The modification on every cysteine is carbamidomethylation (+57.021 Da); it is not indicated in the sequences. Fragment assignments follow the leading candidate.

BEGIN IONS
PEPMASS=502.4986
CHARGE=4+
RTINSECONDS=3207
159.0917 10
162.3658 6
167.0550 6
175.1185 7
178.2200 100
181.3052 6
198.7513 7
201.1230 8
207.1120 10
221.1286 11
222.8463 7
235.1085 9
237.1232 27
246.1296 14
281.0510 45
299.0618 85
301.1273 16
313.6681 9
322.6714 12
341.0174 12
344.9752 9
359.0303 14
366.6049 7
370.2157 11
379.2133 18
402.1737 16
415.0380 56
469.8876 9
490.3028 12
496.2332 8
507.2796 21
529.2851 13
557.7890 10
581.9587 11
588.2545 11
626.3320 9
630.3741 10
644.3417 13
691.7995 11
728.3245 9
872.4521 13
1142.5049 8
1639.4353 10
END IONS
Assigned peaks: 507.2796 (y5), 644.3417 (y6), 322.6714 (y6^2), 379.2133 (y7^2), 872.4521 (y8), 557.7890 (y9^2), 402.1737 (b3), 588.2545 (b4), 626.3320 (y6-H2O), 313.6681 (y6-H2O^2), 370.2157 (y7-H2O^2), 728.3245 (b6-H2O), 237.1232 (a2), 159.0917 (imm W)
Shortlist:
  TYHWASFK(+114.04)DIHTTTGK (90%)
Modified residues: a diglycine remnant of ubiquitin on K8; Chemical formula: C91H131N25O27; Bonds covered: 7 of 15; Protein's organism: Homo sapiens; Measured neutral mass: 2005.965 Da; Order not shown by the fragments: T1-H3, A5-F7, T12-K16

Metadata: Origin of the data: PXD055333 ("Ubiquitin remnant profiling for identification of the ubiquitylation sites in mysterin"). The sample was obtained from Homo sapiens. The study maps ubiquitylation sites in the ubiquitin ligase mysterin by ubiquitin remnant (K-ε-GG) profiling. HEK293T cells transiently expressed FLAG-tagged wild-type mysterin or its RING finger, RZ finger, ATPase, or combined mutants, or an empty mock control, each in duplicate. Conditions of this sample: strain: HEK293T; material: cells; genotype: mysterin RING finger mutant (H4014N) overexpression; extract: K-ε-GG ubiquitin remnant peptide enrichment. Enzymatic digestion was performed using trypsin. The measurements used Orbitrap Fusion Lumos as the mass spectrometer and HCD for fragmentation.